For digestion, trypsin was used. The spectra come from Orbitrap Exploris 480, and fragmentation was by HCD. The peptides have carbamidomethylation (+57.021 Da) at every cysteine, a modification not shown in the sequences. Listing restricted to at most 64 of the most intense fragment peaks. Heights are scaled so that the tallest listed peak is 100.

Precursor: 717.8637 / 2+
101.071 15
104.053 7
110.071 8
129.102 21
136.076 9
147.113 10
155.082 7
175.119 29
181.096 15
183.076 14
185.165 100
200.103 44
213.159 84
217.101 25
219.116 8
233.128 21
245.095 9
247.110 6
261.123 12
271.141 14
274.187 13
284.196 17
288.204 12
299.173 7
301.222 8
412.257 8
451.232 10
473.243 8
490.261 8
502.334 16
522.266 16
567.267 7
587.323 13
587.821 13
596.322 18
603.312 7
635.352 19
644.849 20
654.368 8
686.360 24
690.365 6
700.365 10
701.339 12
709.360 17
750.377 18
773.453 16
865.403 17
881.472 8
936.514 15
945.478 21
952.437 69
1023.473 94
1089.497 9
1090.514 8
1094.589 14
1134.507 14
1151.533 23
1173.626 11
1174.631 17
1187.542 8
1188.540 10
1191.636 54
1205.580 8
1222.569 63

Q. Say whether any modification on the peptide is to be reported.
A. No reportable modification.

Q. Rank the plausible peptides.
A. LVAQASDDLAFER
Estimated confidence: 98%

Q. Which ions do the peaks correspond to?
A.
- y1, 175.12
- y3, 451.23
- y4, 522.27
- y5, 635.35
- y6, 750.38
- y7, 865.40
- y8, 952.44
- y9, 1023.47
- y10, 1151.53
- y11, 1222.57
- b2, 213.16
- b3, 284.20
- b4, 412.26
- y10-NH3, 1134.51
- y10-H2O²⁺, 567.27
- a2, 185.17
- int. AQ, 200.10
- int. AQA, 271.14
- int. VAQ, 299.17
- immonium Q, 101.07

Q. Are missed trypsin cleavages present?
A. None were missed.